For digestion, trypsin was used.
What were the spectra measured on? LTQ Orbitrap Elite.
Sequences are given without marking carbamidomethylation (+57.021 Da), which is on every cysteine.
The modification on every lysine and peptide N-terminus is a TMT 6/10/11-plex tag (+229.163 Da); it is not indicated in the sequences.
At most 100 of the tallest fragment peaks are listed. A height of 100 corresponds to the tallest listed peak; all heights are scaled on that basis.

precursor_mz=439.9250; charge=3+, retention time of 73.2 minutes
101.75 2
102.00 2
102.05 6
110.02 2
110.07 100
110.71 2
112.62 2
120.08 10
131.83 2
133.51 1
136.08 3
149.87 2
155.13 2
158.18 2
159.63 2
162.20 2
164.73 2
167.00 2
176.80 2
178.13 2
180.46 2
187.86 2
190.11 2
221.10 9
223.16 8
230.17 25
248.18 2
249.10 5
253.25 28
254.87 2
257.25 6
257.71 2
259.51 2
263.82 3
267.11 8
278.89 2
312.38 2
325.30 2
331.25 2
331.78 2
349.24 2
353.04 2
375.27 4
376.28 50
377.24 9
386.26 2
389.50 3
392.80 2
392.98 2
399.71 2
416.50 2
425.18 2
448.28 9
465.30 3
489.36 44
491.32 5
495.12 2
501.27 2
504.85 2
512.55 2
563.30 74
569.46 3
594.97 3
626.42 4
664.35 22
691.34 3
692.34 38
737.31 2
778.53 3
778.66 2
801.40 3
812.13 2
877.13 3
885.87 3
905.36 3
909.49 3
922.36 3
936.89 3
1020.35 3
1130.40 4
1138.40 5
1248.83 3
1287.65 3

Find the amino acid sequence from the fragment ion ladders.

The precursor appears at m/z 439.9250 with charge 3+; its neutral mass is 1316.753 Da.

The y ions, taken from the C-terminus, build up from water plus a proton (19.018):
y1 376.28: +357.26 = K(+229.16)
y2 489.36: +113.08 = L/I
y3 626.42: +137.06 = H
From the final y ion to the full peptide (MH+): 691.34 = an open gap

b ions: N-terminus first, starting mass one proton (1.007):
b1 377.24: +376.23 = F with the terminal +229.16
b2 448.28: +71.04 = A
b3 563.30: +115.02 = D
b4 692.34: +129.04 = E
Subtract the last b ion from the whole peptide (MH+, less water): 607.41 = an open gap

The match is FADEHIK (calculated mass 1316.749 Da). Caveat: nothing in these steps tells L from I.

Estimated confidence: 98%
Annotation:
m/z 102.05: imm E
m/z 110.07: imm H
m/z 120.08: imm F
m/z 230.17: whole tag
m/z 249.10: EH-H2O internal
m/z 267.11: EH internal
m/z 349.24: a1
m/z 376.28: y1
m/z 377.24: b1
m/z 448.28: b2
m/z 489.36: y2
m/z 563.30: b3
m/z 626.42: y3
m/z 664.35: a4
m/z 692.34: b4